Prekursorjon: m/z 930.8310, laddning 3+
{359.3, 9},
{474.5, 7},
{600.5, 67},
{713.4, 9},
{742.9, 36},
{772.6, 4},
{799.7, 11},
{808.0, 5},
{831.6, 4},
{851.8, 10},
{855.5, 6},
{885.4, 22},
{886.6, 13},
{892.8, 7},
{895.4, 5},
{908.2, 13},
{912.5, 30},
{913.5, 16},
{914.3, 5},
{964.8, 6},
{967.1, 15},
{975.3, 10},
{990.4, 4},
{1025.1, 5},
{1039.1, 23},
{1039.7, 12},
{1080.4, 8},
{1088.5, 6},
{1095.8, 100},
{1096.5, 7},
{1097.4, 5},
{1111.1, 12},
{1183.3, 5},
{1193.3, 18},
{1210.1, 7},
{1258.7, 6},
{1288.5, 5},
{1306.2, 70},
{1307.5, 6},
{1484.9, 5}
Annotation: 600.5 -> y5, 713.4 -> y6, 742.9 -> y13^2, 799.7 -> y14^2, 851.8 -> b16^2, 908.2 -> b17^2, 912.5 -> y16^2, 967.1 -> b9, 975.3 -> y8, 990.4 -> y18^2, 1039.1 -> b19^2, 1080.4 -> b10, 1088.5 -> y9, 1095.8 -> b20^2, 1193.3 -> b11, 1288.5 -> b12-H2O, 1306.2 -> b12, 1484.9 -> y13
Putative peptide: AELGYNYGVILIPEGLIDFIPEVQK (good, 90%)
Formula: C132H204N28O38 | Theoretical neutral mass: 2789.4891 Da | Error: -6.4 ppm | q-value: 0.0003 | Measured neutral mass: 2789.471 Da | Residues whose order the peaks leave open: A1-Y7, G8-V9, P13-L16, D18-F19, P21-K25

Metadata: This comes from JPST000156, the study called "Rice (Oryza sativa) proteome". The sample was sourced from Oryza sativa. Sample conditions: material: undifferentiated cultured cells; extract: tryptic digest; fraction: IEF fraction 1. The sample was digested using trypsin. Instrument for these spectra: LTQ Orbitrap. Fragment tolerance: 0.5 m/z.